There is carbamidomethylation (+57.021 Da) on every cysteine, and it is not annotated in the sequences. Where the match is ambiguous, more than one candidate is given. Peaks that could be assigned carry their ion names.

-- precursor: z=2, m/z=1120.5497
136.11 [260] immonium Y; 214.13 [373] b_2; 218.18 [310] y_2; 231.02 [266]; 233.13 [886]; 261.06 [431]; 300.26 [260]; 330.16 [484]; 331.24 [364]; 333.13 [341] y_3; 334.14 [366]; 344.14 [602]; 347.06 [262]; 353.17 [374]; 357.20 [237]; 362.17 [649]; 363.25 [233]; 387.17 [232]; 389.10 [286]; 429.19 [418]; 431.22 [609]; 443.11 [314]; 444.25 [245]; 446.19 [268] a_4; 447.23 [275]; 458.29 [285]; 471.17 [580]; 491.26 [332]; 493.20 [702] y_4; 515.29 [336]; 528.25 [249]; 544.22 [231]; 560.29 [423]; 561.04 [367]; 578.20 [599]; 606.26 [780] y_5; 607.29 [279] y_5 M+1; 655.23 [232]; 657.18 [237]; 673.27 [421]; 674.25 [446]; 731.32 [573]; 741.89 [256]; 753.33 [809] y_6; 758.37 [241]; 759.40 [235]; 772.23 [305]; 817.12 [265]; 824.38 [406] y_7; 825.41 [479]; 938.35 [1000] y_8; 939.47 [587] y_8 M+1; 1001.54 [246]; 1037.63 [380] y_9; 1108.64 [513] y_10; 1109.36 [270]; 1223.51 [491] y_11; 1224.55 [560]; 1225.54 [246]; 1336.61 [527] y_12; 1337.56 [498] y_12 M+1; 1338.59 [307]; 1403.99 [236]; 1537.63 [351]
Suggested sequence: VNPYTESLIDAVNAFICDAK
Estimated confidence: confident
Mass error: +0.8 ppm; Share of listed intensity explained: 33%; Cleavages seen: 12 of 19; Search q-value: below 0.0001; From protein: Uncharacterized protein (Tery_3997, Q10XK4); Residues: 182-201; Measured neutral mass: 2239.085 Da; Residues whose order the peaks leave open: V1-N2, P3-L8, A19-K20

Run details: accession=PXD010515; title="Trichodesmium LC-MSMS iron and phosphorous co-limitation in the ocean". Organism of origin: Trichodesmium erythraeum IMS101. Recorded for this sample: strain: IMS101. Proteolysis: trypsin. Instrument used: Orbitrap Fusion. Fragment masses are of low resolution, good to about 0.5 m/z.